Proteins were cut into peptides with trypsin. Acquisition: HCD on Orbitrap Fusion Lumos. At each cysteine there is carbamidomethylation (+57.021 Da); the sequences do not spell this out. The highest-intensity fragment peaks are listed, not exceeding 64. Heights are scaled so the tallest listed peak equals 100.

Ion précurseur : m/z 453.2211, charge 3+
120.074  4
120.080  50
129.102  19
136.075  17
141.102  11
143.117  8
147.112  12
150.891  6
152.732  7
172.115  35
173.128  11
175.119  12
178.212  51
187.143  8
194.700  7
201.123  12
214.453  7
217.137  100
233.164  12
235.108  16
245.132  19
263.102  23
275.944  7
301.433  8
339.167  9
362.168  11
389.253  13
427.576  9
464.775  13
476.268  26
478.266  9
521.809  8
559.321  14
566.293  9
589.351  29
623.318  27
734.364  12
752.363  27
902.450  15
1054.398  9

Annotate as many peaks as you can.
147.11	y1 +K
389.25	y2 +K[GG]
623.32	y4 +SM[Oxidation]
752.36	y5 +E
245.13	b2 +MI
129.10	y1-18
559.32	y4-64
734.36	y5-18
217.14	a2
362.17	internal FDV
120.08	imm. F

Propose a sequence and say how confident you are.
  MIFDVESM[Oxidation]K[GG]K: 0.98

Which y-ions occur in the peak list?
y1, y2, y4 and y5.

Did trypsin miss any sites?
It has none.

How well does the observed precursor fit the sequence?
The calculated m/z comes out at 453.2212, for an error of -0.2 ppm.

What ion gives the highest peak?
What appears at m/z 217.137 is a2, namely the first 2 residues (MI), charge 1+, minus CO.